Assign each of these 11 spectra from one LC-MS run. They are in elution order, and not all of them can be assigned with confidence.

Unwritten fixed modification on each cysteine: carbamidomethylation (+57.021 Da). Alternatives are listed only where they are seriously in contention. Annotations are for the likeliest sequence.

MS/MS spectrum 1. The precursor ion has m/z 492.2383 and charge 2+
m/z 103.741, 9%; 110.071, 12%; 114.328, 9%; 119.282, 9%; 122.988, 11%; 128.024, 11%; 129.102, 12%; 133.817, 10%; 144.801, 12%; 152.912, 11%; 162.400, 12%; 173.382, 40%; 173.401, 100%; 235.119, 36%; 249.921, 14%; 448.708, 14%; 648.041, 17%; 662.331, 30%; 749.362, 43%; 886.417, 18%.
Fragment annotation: 110.071: immonium H | 235.119: b2 | 662.331: y5 | 749.362: y6 | 886.417: y7
Best candidate: PHSPNEFR, 0.80 / other, 0.20

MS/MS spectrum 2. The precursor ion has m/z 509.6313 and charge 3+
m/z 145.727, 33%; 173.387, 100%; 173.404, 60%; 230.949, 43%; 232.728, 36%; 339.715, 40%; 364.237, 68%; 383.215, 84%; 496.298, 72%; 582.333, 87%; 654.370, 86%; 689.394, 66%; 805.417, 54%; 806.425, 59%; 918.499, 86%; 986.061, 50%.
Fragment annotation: 364.237: b3 | 383.215: y3 | 496.298: y4 | 582.333: y11 2+ | 654.370: y6 | 689.394: b6
Best candidate: LLHPLDLAGTLAHR, 0.90
Formula: C69H115N21O18 | Precursor error: -0.5 ppm | Source protein: Uncharacterized protein (FEAC_14840, A0A0D8FWP8) | Taxon: Ferrimicrobium acidiphilum | Order not fixed by the main ion series: L1-H3, P4-D6, L7-A8, G9-T10, A12-R14

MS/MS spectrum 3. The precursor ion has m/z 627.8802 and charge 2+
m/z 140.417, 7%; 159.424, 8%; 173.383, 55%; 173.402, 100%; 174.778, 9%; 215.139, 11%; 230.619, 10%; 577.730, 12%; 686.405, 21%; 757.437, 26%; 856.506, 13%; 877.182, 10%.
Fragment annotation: 215.139: b2 | 686.405: y6 | 757.437: y7 | 856.506: y8
Best candidate: TIIAVAANVNLR, 0.90
Formula: C55H99N17O16 | Precursor error: +0.2 ppm | Source protein: ATP synthase subunit c (atpE, A0A0D8FYN3) | Taxon: Ferrimicrobium acidiphilum | Order not fixed by the main ion series: T1-I2, I3-A4, A7-R12

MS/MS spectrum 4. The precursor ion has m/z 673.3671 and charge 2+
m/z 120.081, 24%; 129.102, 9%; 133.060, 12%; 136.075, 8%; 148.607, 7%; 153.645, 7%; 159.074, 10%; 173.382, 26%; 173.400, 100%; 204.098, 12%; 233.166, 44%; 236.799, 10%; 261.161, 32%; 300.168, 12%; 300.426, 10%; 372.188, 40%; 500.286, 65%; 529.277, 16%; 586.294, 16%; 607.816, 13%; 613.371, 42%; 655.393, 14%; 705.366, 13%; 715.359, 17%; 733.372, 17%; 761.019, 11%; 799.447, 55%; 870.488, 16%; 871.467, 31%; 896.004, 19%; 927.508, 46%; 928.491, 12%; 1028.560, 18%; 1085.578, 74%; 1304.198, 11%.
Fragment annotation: 120.081: immonium F | 133.060: y1 | 204.098: y2 | 233.166: a2 | 261.161: b2 | 300.168: b3-H2O | 372.188: y4 | 500.286: y5 | 529.277: b6-H2O | 607.816: y12-H2O 2+ | 613.371: y6 | 715.359: b7-H2O | 733.372: b7 | 799.447: y7 | 870.488: y8 | 927.508: y9 | 1028.560: y10 | 1085.578: y11
Best candidate: LFGTGAWIKPAAN, 0.99
Formula: C64H96N16O16 | Precursor error: +0.5 ppm | Source protein: Uncharacterized protein (FEAC_15850, A0A0D8FU46) | Taxon: Ferrimicrobium acidiphilum | Order not fixed by the main ion series: L1-F2, P10-A11

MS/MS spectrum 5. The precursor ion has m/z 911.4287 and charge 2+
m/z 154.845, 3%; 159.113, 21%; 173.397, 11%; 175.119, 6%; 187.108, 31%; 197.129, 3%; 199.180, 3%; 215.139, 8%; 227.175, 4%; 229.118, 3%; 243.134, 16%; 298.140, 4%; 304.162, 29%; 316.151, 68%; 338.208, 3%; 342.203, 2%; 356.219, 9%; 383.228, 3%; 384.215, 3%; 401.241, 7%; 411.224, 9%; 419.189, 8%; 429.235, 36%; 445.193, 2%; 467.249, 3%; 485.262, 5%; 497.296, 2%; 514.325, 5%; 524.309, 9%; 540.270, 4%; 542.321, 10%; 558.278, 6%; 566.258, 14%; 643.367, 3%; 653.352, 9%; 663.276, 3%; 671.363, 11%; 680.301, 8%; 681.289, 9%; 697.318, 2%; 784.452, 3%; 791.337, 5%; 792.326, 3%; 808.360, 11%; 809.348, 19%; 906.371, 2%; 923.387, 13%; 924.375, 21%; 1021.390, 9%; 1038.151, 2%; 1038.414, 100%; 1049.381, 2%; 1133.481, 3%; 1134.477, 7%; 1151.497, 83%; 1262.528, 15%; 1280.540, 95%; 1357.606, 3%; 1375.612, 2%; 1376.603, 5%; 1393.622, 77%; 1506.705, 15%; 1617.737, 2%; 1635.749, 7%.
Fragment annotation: 159.113: a2 | 175.119: y1 | 187.108: b2 | 199.180: internal IL-CO | 215.139: internal EI-CO | 227.175: internal IL | 229.118: internal VE | 243.134: internal EI | 298.140: b3-H2O | 304.162: y2 | 316.151: b3 | 338.208: internal EIL-H2O | 342.203: internal VEI | 356.219: internal EIL | 401.241: a4 | 411.224: b4-H2O | 419.189: y3 | 429.235: b4 | 485.262: internal EILE | 514.325: a5 | 524.309: b5-H2O | 542.321: b5 | 566.258: y4 | 643.367: a6 | 653.352: b6-H2O | 663.276: y5-NH3 | 671.363: b6 | 680.301: y5 | 697.318: y11 2+ | 784.452: b7 | 791.337: y6-H2O | 792.326: y6-NH3 | 809.348: y6 | 924.375: y7 | 1021.390: y8-NH3 | 1038.414: y8 | 1133.481: y9-H2O | 1134.477: y9-NH3 | 1151.497: y9 | 1262.528: y10-H2O | 1280.540: y10 | 1375.612: y11-H2O | 1376.603: y11-NH3 | 1393.622: y11 | 1506.705: y12 | 1617.737: y13-H2O | 1635.749: y13
Best candidate: SVEILELNDQ[Deamidated]NFDER, 0.60 / SVEILELN[Deamidated]DQNFDER, 0.20 / SVEILELNDQN[Deamidated]FDER, 0.15
Source protein: Thioredoxin (trxA2, A0A0D8FT52) | Taxon: Ferrimicrobium acidiphilum

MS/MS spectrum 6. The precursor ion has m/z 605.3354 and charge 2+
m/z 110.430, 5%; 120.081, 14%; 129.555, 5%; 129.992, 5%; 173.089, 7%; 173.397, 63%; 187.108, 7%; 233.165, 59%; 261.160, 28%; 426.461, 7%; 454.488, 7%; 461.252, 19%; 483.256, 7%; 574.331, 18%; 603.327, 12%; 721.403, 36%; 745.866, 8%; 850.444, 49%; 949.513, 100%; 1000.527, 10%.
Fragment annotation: 120.081: immonium F | 233.165: a2 | 261.160: b2 | 461.252: y4 | 574.331: y5 | 721.403: y6 | 850.444: y7 | 949.513: y8
Best candidate: FIVEFIGQTR, 0.99
Formula: C57H88N14O15 | Precursor error: +0.7 ppm | Source protein: Isoleucine--tRNA ligase (ileS, A0A0D8FWJ5) | Taxon: Ferrimicrobium acidiphilum | Order not fixed by the main ion series: F1-I2, G7-R10

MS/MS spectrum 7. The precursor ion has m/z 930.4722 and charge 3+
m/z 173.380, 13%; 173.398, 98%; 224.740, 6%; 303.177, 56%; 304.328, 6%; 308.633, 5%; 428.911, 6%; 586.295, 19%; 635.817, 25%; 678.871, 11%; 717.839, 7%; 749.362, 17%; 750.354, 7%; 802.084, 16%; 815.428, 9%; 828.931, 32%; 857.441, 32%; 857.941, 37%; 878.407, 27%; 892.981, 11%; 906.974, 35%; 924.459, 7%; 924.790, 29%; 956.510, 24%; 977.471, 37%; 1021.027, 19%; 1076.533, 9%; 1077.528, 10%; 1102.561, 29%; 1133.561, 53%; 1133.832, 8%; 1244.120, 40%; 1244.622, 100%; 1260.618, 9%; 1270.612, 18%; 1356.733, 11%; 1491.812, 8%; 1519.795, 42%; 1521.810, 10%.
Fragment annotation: 303.177: y2 | 586.295: y5 | 635.817: y11 2+ | 678.871: b13 2+ | 749.362: y6 | 828.931: b15 2+ | 857.441: b16 2+ | 857.941: b16 2+ isotope | 878.407: y7 | 906.974: b17 2+ | 924.459: prec-H2O 3+ | 924.790: prec-NH3 3+ | 956.510: b18 2+ | 977.471: y8 | 1021.027: b19 2+ | 1076.533: y9 | 1077.528: y9 isotope | 1102.561: b20 2+ | 1133.561: y10 | 1244.120: b23 2+ | 1244.622: b23 2+ isotope | 1270.612: y11 | 1356.733: b13 | 1519.795: b14
Best candidate: SALDTVFRPLANAYHGVVQ[Deamidated]YPADQR, 0.90
Formula: C125H189N35O38 | Precursor error: +0.5 ppm | Source protein: Cell shape-determining protein MreC (mreC, A0A0D8FXX3) | Taxon: Ferrimicrobium acidiphilum | Order not fixed by the main ion series: S1-A13, P21-D23, Q24-R25

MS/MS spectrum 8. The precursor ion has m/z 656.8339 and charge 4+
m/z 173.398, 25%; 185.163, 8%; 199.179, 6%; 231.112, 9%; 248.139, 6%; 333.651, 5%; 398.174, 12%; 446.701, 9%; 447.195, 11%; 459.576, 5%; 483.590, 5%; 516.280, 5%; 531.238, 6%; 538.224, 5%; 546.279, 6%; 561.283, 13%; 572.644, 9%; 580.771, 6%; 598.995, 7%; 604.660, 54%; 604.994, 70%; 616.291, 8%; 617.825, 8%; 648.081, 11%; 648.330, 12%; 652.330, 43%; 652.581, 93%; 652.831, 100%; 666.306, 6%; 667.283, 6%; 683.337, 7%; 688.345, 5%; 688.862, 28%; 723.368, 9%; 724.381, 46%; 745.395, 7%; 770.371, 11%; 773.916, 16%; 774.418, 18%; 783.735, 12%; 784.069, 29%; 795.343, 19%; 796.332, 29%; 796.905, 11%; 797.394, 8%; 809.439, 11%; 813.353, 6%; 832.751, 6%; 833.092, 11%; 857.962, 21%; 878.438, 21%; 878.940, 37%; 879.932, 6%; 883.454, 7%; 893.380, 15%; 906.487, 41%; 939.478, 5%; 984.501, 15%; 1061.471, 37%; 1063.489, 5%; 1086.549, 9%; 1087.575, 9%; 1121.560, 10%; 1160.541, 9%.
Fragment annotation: 248.139: a2 | 333.651: b6-H2O 2+ | 398.174: b7-H2O 2+ | 446.701: b8-H2O 2+ | 447.195: b8-NH3 2+ | 459.576: y12 3+ | 516.280: y14 3+ | 531.238: b10-NH3 2+ | 546.279: y4 | 561.283: y9 2+ | 580.771: b11-NH3 2+ | 604.660: y17 3+ | 604.994: y17 3+ isotope | 616.291: b12-NH3 2+ | 617.825: y10 2+ | 652.330: prec-H2O 4+ | 652.581: prec-NH3 4+ | 652.831: prec-NH3 4+ isotope | 666.306: b6-H2O | 667.283: b6-NH3 | 683.337: y5 | 688.862: y12 2+ | 724.381: y13 2+ | 745.395: y21 3+ | 770.371: y6 | 773.916: y14 2+ | 774.418: y14 2+ isotope | 783.735: y22 3+ | 784.069: y22 3+ isotope | 795.343: b7-H2O | 796.332: b7-NH3 | 809.439: y15 2+ | 813.353: b7 | 832.751: y23 3+ | 833.092: y23 3+ isotope | 857.962: y16 2+ | 883.454: y7 | 893.380: b8-NH3 | 906.487: y17 2+ | 984.501: y8 | 1061.471: b10-NH3 | 1121.560: y9 | 1160.541: b11-NH3
Best candidate: QFN[Deamidated]GVHEPPAVAAALHTLSHWNAR, 0.90
Formula: C118H174N36O33 | Precursor error: +0.8 ppm | Source protein: Acyl-homoserine lactone acylase QuiP (quiP, A0A0D8FX35) | Taxon: Ferrimicrobium acidiphilum | Order not fixed by the main ion series: G4-E7, W21-R24

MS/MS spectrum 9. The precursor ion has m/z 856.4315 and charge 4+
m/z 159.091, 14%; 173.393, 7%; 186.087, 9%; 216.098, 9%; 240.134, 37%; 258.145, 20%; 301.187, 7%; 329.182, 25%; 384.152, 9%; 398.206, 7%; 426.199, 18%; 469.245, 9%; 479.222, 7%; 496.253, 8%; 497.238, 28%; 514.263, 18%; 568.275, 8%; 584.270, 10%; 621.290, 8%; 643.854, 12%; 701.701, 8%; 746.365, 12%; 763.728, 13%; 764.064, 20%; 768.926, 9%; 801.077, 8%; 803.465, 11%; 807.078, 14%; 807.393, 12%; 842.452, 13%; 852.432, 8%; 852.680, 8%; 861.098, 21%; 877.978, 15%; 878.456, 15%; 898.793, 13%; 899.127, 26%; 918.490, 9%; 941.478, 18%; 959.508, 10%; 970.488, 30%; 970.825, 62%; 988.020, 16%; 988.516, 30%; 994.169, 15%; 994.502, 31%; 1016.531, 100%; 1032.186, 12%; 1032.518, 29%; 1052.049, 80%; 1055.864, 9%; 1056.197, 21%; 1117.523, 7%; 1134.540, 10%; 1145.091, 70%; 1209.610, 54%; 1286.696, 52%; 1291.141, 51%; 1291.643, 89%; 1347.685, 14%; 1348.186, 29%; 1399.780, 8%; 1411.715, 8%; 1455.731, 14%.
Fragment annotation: 159.091: immonium W | 186.087: internal AN | 216.098: internal ASG | 240.134: b3-H2O | 258.145: b3 | 301.187: a4 | 329.182: b4 | 426.199: b5-NH3 | 496.253: b6-H2O | 497.238: b6-NH3 | 514.263: b6 | 584.270: b7-NH3 | 643.854: y13 2+ | 701.701: y21 3+ | 763.728: y22 3+ | 764.064: y22 3+ isotope | 768.926: y15 2+ | 803.465: y8 | 861.098: y24 3+ | 877.978: y17 2+ | 898.793: y25 3+ | 899.127: y25 3+ isotope | 918.490: y9 | 941.478: y27 3+ | 959.508: y18 2+ | 970.488: y28 3+ | 970.825: y28 3+ isotope | 988.020: y19 2+ | 988.516: y19 2+ isotope | 994.169: y29 3+ | 994.502: y29 3+ isotope | 1016.531: y20 2+ | 1032.186: y30 3+ | 1032.518: y30 3+ isotope | 1052.049: y21 2+ | 1055.864: y31 3+ | 1056.197: y31 3+ isotope | 1134.540: b12 | 1145.091: y22 2+ | 1209.610: y23 2+ | 1286.696: y13 | 1291.141: y24 2+ | 1291.643: y24 2+ isotope | 1347.685: y25 2+ | 1348.186: y25 2+ isotope | 1399.780: y14 | 1411.715: y27 2+
Best candidate: GSIANASGALYEWAGGYAFHLPTVADAGKIEASK, 0.99
Formula: C155H232N40O48 | Precursor error: +0.8 ppm | Source protein: Uncharacterized protein (FEAC_09450, A0A0D8FVC6) | Taxon: Ferrimicrobium acidiphilum | Order not fixed by the main ion series: G1-I3, G8-A9, A18-F19, P22-A25, A27-K34

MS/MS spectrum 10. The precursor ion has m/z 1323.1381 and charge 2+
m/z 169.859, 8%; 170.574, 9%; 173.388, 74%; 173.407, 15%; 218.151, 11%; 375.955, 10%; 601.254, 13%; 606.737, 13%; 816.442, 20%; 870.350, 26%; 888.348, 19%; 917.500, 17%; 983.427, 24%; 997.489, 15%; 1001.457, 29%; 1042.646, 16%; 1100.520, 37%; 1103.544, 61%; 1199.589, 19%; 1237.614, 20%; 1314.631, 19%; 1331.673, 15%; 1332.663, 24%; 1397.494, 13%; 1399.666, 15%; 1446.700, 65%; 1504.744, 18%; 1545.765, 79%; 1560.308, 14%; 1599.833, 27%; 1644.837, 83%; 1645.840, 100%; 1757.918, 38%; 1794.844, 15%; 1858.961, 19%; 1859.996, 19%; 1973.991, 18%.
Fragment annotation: 218.151: y2 | 601.254: b6 | 816.442: y8 | 870.350: b9-H2O | 888.348: b9 | 917.500: y9 | 983.427: b10-H2O | 1001.457: b10 | 1100.520: b11 | 1103.544: y11 | 1199.589: b12 | 1314.631: b13 | 1331.673: y13 | 1446.700: y14 | 1545.765: y15 | 1644.837: y16 | 1645.840: y16 isotope | 1757.918: y17 | 1858.961: y18 | 1973.991: y19
Best candidate: VEDDAAADTIVVDDLGETGLEDAIAK, 0.90
Formula: C111H181N27O47 | Precursor error: +0.5 ppm | Source protein: 30S ribosomal protein S1 (rpsA, A0A0D8FSJ1) | Taxon: Ferrimicrobium acidiphilum | Order not fixed by the main ion series: V1-A6, D14-L15, G16-E17, G19-I24, A25-K26

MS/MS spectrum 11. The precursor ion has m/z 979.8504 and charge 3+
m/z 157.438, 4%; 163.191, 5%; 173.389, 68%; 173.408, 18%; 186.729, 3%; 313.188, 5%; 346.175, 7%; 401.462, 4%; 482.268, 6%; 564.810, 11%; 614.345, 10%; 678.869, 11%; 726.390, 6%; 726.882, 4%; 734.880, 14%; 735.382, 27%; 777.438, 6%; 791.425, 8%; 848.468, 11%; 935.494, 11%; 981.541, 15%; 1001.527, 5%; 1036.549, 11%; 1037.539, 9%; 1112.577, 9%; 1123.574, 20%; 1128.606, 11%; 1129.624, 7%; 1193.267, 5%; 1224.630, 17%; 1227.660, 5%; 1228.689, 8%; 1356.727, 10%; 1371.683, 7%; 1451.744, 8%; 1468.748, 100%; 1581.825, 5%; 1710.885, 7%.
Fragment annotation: 313.188: internal KPS | 482.268: b10-H2O 2+ | 564.810: b11 2+ | 614.345: b12 2+ | 678.869: b13 2+ | 726.390: b14-H2O 2+ | 726.882: b14-NH3 2+ | 734.880: y13 2+ | 777.438: y6 | 791.425: y14 2+ | 848.468: y7 | 935.494: y8 | 981.541: b10 | 1036.549: y9 | 1123.574: y10 | 1128.606: b11 | 1224.630: y11 | 1227.660: b12 | 1356.727: b13 | 1371.683: y12 | 1451.744: y13-NH3 | 1468.748: y13 | 1581.825: y14 | 1710.885: y15
Best candidate: SGPVKPSLSQFVELPFTSTSAEFNVLR, 0.90
Formula: C134H209N33O41 | Precursor error: +0.3 ppm | Source protein: Periplasmic oligopeptide-binding protein (oppA, A0A0D8FXN5) | Taxon: Ferrimicrobium acidiphilum | Order not fixed by the main ion series: S1-Q10, E22-R27

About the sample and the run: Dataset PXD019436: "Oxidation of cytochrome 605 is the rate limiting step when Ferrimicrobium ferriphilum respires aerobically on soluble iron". Derived from Ferrimicrobium acidiphilum DSM 19497. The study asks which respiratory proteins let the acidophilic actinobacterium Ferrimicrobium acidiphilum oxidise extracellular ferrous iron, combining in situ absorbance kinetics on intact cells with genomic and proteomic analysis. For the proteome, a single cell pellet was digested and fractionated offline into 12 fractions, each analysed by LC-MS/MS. The sample: run type: fraction series; strain: DSM 19497; material: cells; fraction: basic reverse phase fraction 04. Digest: trypsin. Instrument: Orbitrap Fusion; fragmentation: HCD.